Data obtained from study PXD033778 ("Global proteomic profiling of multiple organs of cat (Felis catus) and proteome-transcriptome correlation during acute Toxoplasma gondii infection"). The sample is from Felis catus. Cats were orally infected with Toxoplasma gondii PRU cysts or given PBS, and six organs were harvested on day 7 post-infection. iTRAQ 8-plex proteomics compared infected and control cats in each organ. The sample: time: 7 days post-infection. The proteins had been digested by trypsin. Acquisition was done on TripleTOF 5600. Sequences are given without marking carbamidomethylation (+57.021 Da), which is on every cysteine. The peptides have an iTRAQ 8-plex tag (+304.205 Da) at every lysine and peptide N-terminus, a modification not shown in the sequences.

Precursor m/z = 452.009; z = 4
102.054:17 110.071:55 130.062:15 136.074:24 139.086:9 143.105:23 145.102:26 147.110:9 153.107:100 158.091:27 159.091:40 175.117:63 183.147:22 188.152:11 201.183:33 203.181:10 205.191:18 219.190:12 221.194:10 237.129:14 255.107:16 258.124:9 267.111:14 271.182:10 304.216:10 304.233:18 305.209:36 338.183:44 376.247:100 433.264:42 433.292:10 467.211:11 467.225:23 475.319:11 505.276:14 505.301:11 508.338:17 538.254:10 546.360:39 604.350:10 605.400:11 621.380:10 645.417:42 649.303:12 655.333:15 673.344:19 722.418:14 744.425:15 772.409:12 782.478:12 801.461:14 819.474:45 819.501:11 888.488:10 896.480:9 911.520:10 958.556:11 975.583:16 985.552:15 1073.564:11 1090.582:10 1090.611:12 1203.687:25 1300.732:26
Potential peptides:
* AEPLDRPTFSVLR | very strong
Intensity explained: 29% | Cleavages seen: 9 of 12 | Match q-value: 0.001 | Protein: receptor protein-tyrosine kinase (MERTK, A0ABI7ZDR4) | Species: Felis catus | Precursor neutral mass: 1804.007 Da
Marked peaks: y1-NH3 (158.091), y1 (175.117), b1 (376.247), b2 (505.301), y5-NH3 (604.350), y5 (621.380), y6 (722.418), y7-H2O (801.461), y7 (819.474), y8-NH3 (958.556), y8 (975.583), y9-NH3 (1073.564), y9 (1090.611), y10 (1203.687), y11 (1300.732)